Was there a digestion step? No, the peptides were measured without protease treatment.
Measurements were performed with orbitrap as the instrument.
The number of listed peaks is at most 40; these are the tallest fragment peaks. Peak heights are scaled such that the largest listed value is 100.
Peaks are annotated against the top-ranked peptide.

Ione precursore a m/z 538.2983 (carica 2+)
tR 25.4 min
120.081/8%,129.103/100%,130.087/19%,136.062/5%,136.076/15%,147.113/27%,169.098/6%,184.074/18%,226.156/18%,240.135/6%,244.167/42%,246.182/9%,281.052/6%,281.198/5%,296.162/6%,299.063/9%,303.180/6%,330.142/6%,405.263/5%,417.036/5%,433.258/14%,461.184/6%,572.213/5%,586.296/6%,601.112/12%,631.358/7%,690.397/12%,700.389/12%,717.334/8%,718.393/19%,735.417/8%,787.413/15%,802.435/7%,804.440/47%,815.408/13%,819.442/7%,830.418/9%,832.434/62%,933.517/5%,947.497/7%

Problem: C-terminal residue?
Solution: Lysine (K)

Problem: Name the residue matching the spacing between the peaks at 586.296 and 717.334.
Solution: The gap equals 131.038 and corresponds to methionine (M), which has a residue mass of 131.040.

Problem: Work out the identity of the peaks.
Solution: 147.113 y1 +K; 246.182 y2 +V; 819.442 y7; 947.497 y8 +Q; 586.296 b5; 717.334 b6 +M; 830.418 b7 +I; 129.103 y1-H2O; 130.087 y1-NH3; 240.135 b2-NH3

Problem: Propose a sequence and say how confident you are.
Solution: KQNSQMIVK (99%)

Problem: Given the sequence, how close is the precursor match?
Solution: Since the calculated m/z is 538.3001, the error works out to -3.3 ppm.

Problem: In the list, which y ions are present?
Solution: y1, y2, y7 and y8.